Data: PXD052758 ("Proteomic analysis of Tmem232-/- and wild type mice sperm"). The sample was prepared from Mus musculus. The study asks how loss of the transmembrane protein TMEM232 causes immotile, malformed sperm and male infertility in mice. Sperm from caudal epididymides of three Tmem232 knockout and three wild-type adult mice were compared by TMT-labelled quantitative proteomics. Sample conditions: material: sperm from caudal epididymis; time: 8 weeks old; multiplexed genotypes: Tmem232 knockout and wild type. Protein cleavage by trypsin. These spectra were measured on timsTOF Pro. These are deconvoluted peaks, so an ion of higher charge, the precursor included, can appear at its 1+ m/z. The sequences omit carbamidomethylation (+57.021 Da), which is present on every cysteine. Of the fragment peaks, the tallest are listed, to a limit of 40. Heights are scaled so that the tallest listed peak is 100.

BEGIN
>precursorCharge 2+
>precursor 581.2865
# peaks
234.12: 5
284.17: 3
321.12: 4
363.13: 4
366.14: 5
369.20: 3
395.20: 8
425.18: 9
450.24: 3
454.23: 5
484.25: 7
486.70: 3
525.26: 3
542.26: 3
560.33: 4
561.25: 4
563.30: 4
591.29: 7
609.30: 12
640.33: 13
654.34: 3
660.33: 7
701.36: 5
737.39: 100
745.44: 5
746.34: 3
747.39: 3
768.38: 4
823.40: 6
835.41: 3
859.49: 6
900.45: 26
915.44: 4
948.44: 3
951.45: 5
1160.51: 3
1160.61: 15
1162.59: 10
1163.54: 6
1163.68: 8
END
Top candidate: NFYPGVAEHK
Certainty: 99%
Also possible: none
Modifications: none; Error: -2.6 ppm; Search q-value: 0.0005; From protein: Dynein axonemal heavy chain 8 (Dnah8, Q91XQ0); Location: 1212-1221; Taxon: Mus musculus; Residues the ladder does not order: N1-F2, G5-V6, A7-E8, H9-K10
Peak assignments: 234.12 -> a2; 284.17 -> y2; 369.20 -> y7++; 395.20 -> y3-H2O; 425.18 -> b3; 454.23 -> int. PGVAE; 484.25 -> y4; 561.25 -> b5-H2O; 591.29 -> int. PGVAEH; 640.33 -> y6; 737.39 -> y7; 900.45 -> y8